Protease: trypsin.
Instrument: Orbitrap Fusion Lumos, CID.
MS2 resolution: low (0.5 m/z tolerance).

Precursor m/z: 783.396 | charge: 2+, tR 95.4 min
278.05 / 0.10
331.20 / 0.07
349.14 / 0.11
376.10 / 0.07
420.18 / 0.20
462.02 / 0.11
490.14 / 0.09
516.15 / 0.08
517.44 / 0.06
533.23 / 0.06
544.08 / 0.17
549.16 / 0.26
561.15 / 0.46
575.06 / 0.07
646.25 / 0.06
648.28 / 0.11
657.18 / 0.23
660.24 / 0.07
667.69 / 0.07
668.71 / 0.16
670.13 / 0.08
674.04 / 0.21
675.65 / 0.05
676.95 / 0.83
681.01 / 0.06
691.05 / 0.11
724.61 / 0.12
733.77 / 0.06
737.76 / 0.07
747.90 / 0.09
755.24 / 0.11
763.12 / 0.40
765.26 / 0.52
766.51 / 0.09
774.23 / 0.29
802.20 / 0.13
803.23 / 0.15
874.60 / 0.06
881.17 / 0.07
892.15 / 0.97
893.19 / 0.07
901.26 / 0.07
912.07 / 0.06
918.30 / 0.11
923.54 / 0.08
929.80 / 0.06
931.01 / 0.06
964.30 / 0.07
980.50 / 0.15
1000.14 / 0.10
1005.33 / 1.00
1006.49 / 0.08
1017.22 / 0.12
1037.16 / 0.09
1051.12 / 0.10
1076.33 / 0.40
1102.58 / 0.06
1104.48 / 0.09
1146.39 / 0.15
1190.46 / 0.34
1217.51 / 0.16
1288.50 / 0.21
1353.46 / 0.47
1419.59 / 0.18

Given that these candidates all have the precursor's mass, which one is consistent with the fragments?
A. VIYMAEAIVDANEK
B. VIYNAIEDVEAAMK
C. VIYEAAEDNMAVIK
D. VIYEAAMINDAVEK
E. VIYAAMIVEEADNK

VIYNAIEDVEAAMK, listed as B. How many b and y ions does each candidate match? 7 for A, 24 for B, 9 for C, 9 for D and 6 for E.

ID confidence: 99%
Interpreted peaks: 278.05 is y(2), 349.14 is y(3), 376.10 is b(3), 420.18 is y(4), 462.02 is a(4), 490.14 is b(4), 533.23 is a(5), 544.08 is b(5)-17, 549.16 is y(5), 561.15 is b(5), 646.25 is a(6), 648.28 is y(6), 657.18 is b(6)-17, 676.95 is y(12)(2+), 733.77 is y(13)(2+), 763.12 is y(7), 774.23 is p-18(2+), 803.23 is b(7), 892.15 is y(8), 893.19 is y(8) isotope, 901.26 is b(8)-17, 918.30 is b(8), 1005.33 is y(9), 1006.49 is y(9) isotope, 1017.22 is b(9), 1076.33 is y(10), 1146.39 is b(10), 1190.46 is y(11), 1217.51 is b(11), 1288.50 is b(12), 1353.46 is y(12), 1419.59 is b(13)